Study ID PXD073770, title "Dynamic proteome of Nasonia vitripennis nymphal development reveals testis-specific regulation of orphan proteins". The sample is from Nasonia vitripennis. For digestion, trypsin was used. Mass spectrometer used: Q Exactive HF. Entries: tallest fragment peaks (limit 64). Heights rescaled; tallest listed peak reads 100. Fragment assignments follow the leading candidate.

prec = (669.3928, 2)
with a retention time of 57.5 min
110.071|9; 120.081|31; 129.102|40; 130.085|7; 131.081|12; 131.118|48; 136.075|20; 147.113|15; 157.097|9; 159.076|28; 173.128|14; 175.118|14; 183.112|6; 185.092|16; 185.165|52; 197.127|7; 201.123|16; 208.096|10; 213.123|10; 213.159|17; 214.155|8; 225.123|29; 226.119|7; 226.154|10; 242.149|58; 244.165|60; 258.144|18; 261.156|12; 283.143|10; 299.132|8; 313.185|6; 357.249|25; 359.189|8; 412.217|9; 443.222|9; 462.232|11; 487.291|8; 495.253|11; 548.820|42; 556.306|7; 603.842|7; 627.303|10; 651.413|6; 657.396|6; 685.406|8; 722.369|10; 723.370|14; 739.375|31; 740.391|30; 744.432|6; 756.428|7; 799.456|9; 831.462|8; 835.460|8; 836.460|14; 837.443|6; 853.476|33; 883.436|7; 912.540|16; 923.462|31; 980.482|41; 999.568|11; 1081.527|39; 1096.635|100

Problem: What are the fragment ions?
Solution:
- 1096.635: y10
- 244.165: y2
- 242.149: b2
- 548.820: y10^2
- 129.102: y1-18
- 740.391: b7
- 225.123: b2-17
- 357.249: y3
- 147.113: y1
- 723.370: b7-17
- 226.154: y2-18
- 627.303: int. PSLNSQ
- 443.222: int. LNSQ
- 412.217: int. PSLN
- 214.155: a2
- 130.085: y1-17
- 603.842: y11-18^2

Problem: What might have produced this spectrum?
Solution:
1. IQPSLNSQLIPK | 0.99

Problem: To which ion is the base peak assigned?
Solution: The peak at m/z 1096.635 is the ion y10, which here means the last 10 residues (PSLNSQLIPK), charge 1+.

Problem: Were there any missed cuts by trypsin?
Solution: It has none.

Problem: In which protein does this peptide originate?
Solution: Protein kinase domain-containing protein (100117808, A0A7M7M2H8), residues 420 to 431.

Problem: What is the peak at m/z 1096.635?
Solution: Peak m/z 1096.635 -> y10: the last 10 residues (PSLNSQLIPK), charge 1+.